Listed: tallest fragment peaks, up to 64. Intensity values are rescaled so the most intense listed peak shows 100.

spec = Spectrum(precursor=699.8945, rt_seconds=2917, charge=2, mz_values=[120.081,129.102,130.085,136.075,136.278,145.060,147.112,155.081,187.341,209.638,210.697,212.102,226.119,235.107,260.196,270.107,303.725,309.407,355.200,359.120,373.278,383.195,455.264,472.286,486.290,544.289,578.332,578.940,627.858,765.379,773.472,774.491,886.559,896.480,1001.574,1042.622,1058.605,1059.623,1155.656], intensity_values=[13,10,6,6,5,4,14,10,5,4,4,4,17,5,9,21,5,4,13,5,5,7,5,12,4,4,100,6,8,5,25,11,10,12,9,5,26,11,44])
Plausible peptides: {"GSVPGDIGETILLK": 0.99}
Modified residues: none
Monoisotopic mass: 1397.7766 Da
Share of listed intensity explained: 66%
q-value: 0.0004
From protein: Large ribosomal subunit protein uL3m (mrps-18C, P49404)
Location: 306-319
Species: Caenorhabditis elegans
Observed mass: 1397.774 Da
Residues whose order the peaks leave open: G1-S2, G8-I11
Peak assignments: 147.112 y1 +K, 260.196 y2 +L, 373.278 y3 +L, 773.472 y7, 886.559 y8 +I, 1001.574 y9 +D, 1058.605 y10 +G, 1155.656 y11 +P, 578.332 y11 2+, 145.060 b2 +GS, 129.102 y1-H2O, 130.085 y1-NH3, 226.119 b3-H2O, 155.081 internal PG, 270.107 internal PGD

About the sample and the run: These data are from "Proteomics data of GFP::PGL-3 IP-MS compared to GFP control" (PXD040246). The sample analysed here came from Caenorhabditis elegans. Experimental condition: material: embryos; treatment: heat stress (26 °C); extract: GFP-Trap immunoprecipitation. Protease for the digest: trypsin. Acquired on Orbitrap Exploris 480 with HCD.